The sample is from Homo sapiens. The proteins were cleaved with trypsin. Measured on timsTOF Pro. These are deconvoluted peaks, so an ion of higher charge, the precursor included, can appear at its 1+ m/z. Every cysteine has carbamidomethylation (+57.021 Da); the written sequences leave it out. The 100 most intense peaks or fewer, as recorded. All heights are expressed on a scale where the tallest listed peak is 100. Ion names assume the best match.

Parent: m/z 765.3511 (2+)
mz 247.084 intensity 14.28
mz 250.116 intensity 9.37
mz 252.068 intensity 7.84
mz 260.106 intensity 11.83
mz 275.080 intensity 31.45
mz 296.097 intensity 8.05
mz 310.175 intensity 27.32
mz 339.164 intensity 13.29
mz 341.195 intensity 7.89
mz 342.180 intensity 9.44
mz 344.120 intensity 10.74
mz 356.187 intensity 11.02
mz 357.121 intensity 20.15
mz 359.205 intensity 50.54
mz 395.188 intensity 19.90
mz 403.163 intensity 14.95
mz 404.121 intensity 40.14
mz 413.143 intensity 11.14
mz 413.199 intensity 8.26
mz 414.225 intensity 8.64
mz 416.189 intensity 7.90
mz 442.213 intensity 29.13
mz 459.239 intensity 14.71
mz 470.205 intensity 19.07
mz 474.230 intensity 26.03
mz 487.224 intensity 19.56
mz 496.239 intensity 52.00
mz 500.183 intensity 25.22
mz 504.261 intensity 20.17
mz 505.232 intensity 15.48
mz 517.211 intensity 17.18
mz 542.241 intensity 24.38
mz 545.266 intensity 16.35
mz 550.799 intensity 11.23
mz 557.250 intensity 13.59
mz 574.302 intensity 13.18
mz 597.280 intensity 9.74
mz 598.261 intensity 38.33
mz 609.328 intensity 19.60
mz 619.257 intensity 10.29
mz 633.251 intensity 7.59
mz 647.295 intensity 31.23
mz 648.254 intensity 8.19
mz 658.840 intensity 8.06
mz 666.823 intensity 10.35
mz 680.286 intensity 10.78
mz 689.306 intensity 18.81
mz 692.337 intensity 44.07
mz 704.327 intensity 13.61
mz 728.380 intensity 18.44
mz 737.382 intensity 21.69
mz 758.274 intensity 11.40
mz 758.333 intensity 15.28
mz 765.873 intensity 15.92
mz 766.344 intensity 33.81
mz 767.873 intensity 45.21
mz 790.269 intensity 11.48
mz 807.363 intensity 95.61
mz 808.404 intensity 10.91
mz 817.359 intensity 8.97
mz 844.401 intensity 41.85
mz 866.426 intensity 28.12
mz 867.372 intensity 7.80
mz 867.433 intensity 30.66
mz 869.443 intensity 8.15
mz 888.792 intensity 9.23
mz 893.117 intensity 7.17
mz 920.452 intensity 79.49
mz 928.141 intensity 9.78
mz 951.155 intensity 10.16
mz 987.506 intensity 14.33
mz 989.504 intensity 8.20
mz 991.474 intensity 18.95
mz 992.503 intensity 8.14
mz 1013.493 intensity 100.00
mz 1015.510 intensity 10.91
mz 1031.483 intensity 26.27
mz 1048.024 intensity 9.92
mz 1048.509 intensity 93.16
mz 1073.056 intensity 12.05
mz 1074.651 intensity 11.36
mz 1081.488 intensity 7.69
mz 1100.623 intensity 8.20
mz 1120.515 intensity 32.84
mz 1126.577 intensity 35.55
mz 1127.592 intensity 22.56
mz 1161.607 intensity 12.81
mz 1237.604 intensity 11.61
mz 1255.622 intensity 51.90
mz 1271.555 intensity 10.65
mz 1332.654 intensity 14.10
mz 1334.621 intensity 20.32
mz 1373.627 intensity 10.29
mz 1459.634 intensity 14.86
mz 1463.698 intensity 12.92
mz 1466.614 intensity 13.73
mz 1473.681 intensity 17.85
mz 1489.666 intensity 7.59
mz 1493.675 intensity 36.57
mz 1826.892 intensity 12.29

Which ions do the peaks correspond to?
y(2) +YK: 310.175
y(4) +GE: 496.239
y(5) +L: 609.328
y(6) +Q: 737.382
y(7) +E: 866.426
y(8) +F: 1013.493
y(9) +L: 1126.577
y(10) +E: 1255.622
b(2) +NC: 275.080
b(3) +E: 404.121
b(4) +L: 517.211
y(10)-H2O: 1237.604
b(4)-NH3: 500.183
a(2): 247.084
internal CEL: 403.163
y(7) isotope: 867.433

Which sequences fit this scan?
NCELFEQLGEYK [very strong, 99%]

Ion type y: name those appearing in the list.
y2, y4, y5, y6, y7, y8, y9 and y10.

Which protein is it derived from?
Albumin (ALB, P02768), residues 415 to 426.

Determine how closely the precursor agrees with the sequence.
theoretical_mz=765.3507; error=+0.6 ppm.